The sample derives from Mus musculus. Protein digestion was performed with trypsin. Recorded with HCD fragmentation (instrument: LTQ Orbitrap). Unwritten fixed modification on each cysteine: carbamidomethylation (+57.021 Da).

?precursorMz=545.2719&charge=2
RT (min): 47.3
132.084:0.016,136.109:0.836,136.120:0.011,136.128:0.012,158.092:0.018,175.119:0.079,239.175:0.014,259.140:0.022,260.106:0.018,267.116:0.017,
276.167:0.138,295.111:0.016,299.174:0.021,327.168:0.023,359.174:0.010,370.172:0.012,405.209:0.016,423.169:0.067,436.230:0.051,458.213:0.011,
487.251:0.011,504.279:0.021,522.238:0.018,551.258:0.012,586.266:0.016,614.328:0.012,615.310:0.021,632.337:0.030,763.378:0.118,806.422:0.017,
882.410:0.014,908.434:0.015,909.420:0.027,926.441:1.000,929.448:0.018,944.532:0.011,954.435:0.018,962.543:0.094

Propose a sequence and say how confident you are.
[Dimethyl:2H(4)]-MYMQVETR [90%]

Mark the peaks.
mz,ion
136.109,a1
158.092,y1-NH3
175.119,y1
259.140,y2-NH3
260.106,int MQ
267.116,int YM-CO
276.167,y2
295.111,int YM
299.174,a2
327.168,b2
359.174,int MQV
405.209,y3
423.169,int YMQ
458.213,b3
487.251,y4-NH3
504.279,y4
522.238,int YMQV
586.266,b4
614.328,y5-H2O
615.310,y5-NH3
632.337,y5
763.378,y6
908.434,y7-H2O
909.420,y7-NH3
926.441,y7

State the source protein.
Cytochrome b-245 chaperone 1 (Cybc1, Q3TYS2), residues 1 to 8.

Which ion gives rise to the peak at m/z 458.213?
The peak at m/z 458.213 is assigned to b3, which represents the first 3 residues (MYM), charge 1+.